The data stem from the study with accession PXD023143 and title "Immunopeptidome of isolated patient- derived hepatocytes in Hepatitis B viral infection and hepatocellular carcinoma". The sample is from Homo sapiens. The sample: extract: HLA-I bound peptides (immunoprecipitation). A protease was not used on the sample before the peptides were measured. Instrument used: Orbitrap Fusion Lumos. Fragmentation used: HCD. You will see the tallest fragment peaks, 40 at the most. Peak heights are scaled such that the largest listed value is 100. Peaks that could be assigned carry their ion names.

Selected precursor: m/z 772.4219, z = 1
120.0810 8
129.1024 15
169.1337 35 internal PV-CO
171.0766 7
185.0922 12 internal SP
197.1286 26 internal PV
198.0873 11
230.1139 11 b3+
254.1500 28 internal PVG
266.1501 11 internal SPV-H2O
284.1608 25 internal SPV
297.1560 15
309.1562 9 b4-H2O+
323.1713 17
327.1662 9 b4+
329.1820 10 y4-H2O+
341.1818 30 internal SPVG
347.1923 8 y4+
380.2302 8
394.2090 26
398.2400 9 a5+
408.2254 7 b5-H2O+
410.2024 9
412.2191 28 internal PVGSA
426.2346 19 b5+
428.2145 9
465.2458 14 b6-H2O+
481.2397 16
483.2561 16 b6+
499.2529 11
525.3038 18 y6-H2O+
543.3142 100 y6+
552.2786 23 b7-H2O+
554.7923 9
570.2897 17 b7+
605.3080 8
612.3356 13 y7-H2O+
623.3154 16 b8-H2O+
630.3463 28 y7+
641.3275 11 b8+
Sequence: AASPVGSAL
ID confidence: confident
Chemical formula: C33H57N9O12
Precursor mass error: +2.5 ppm
Matched intensity: 76%
Bond coverage: 7 of 8
Measured neutral mass: 771.415 Da